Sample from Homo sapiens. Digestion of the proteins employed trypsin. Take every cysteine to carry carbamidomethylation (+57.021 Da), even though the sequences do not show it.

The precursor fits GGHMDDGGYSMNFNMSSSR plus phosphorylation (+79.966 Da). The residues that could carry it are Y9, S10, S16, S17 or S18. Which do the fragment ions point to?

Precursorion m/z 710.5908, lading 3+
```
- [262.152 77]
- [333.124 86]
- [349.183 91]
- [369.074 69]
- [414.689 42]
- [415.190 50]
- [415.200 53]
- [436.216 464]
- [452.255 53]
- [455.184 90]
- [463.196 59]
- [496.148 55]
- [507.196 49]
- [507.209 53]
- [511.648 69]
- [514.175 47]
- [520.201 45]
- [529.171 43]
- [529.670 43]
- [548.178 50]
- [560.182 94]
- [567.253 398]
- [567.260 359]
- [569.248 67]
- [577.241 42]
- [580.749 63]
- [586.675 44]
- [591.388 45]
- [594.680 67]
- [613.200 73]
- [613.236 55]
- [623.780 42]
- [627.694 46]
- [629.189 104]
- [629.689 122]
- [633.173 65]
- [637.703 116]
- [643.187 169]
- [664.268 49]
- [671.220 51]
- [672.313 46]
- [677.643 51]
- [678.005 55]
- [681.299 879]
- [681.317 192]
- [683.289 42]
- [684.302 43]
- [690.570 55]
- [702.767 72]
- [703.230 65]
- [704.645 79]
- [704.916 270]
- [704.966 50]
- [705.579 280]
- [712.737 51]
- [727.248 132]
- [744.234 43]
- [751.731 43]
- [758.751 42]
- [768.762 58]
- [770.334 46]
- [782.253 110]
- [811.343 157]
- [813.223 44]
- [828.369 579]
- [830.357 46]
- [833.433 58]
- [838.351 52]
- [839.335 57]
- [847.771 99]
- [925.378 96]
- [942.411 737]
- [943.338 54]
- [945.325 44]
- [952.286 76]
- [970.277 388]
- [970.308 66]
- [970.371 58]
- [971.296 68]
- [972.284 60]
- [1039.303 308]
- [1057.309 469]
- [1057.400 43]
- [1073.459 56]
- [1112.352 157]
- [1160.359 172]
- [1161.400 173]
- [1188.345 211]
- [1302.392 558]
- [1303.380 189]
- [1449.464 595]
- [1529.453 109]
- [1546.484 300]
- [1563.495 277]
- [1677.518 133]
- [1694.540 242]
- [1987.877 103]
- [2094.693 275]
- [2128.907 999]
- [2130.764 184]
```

Judged by y10(2+) at 580.749 and b9 at 970.277, the fit is to Y9 and not to S10. Supporting ion data: y6 at 681.299, y8 at 942.411 and b13 at 1449.464. Fit: Y9, not S16. The signal assigned to y6 at 681.299, y8 at 942.411 and b13 at 1449.464 is compatible with Y9 and not with S17. The site is Y9, and the peptide is written GGHMDDGGY(+79.97)SMNFNMSSSR.

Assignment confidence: firm, 99%
Fragment matches:
262.152 → y2
333.124 → int(SMN)
349.183 → y3
414.689 → y7(2+)
436.216 → y4
463.196 → y8-NH3(2+)
567.253 → y5
580.749 → y10(2+)
594.680 → b11(2+)
613.200 → b6
643.187 → b12-NH3(2+)
664.268 → y6-NH3
681.299 → y6
704.916 → parent-NH3(3+)
727.248 → b8
782.253 → b14(2+)
811.343 → y7-NH3
828.369 → y7
847.771 → b15(2+)
925.378 → y8-NH3
942.411 → y8
970.277 → b9
1039.303 → b10-H2O
1057.309 → b10
1073.459 → y9
1160.359 → a11
1188.345 → b11
1302.392 → b12
1449.464 → b13
1546.484 → b14-NH3
1563.495 → b14
1677.518 → b15-NH3
1694.540 → b15